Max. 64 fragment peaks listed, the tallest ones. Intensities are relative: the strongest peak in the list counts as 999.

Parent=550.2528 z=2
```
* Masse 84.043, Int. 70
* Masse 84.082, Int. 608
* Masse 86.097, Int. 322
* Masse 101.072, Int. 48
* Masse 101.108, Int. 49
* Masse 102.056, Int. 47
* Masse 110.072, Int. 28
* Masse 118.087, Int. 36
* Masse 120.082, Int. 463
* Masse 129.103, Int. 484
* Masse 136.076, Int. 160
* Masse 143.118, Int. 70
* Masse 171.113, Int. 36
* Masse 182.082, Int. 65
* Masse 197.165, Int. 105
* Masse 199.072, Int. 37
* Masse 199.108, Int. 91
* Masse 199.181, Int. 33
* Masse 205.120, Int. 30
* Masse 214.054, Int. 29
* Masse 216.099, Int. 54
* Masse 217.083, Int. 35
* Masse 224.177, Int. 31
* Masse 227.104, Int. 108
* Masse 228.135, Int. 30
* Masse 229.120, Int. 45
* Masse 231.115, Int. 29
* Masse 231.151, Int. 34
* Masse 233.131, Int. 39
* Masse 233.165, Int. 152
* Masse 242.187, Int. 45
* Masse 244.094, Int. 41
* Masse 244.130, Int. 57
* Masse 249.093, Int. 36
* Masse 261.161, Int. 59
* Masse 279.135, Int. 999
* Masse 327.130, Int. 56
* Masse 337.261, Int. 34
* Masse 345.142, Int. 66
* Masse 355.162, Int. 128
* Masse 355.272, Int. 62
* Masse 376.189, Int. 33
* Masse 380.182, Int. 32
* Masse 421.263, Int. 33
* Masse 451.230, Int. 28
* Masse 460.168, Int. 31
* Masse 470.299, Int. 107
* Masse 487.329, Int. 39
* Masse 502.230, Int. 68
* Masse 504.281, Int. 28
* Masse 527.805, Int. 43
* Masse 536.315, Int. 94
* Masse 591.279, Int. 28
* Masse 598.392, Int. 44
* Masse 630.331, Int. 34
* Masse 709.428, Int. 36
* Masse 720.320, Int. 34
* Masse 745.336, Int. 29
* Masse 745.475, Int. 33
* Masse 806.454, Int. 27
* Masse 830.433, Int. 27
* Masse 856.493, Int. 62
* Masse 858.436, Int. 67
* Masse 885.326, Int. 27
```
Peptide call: FLDTNETPY
Assignment confidence: 99%
Modified residues: none
Elemental formula: C50H70N10O18
Error: +3.7 ppm
Explained intensity: 44%
Precursor neutral mass: 1098.491 Da
Assigned peaks:
y2	279.135
Imm-F	120.082
Imm-L/I	86.097
Imm-Y	136.076
a2	233.165
Imm-E-H2O	84.043
int(TNE)	345.142
y1	182.082
b2	261.161
int(TNE-H2O)	327.130
Imm-E	102.056
b6	720.320
b3	376.189
y3	380.182
int(DTNE)	460.168
b5	591.279

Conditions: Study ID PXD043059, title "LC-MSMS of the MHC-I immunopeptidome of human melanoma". organism=Homo sapiens. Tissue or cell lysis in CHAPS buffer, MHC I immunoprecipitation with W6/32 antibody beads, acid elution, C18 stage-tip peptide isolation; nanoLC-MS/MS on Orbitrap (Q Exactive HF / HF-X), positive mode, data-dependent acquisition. The sample: extract: MHC class I immunoprecipitated peptides. Protease digestion: not performed.